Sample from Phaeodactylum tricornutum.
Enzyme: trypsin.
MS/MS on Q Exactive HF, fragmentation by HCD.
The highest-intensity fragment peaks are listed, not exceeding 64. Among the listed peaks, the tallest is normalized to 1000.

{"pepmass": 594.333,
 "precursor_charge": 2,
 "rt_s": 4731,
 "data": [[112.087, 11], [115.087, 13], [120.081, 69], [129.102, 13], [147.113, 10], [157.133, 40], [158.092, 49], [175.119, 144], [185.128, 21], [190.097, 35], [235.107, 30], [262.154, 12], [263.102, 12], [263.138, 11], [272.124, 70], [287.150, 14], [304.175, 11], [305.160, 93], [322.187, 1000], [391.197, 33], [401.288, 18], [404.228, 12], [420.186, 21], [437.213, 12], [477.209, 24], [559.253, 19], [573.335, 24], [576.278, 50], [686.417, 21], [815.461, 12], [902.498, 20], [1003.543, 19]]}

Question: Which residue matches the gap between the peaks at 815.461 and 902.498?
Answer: A difference of 87.037 is observed; it matches serine (S), residue mass 87.032.

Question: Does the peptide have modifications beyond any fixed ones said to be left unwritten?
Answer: Nope.

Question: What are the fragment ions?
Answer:
175.119 y1 +R
401.288 y3 +LI
573.335 y5 +GD
686.417 y6 +L
815.461 y7 +E
902.498 y8 +S
1003.543 y9 +T
185.128 b2 +AL
158.092 y1-NH3
157.133 a2
112.087 R-NH3 immonium

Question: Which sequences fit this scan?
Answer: ALTSELGDLIR, 99%

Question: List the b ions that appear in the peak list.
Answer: b2.

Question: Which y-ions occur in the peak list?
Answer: y1, y3, y5, y6, y7, y8 and y9.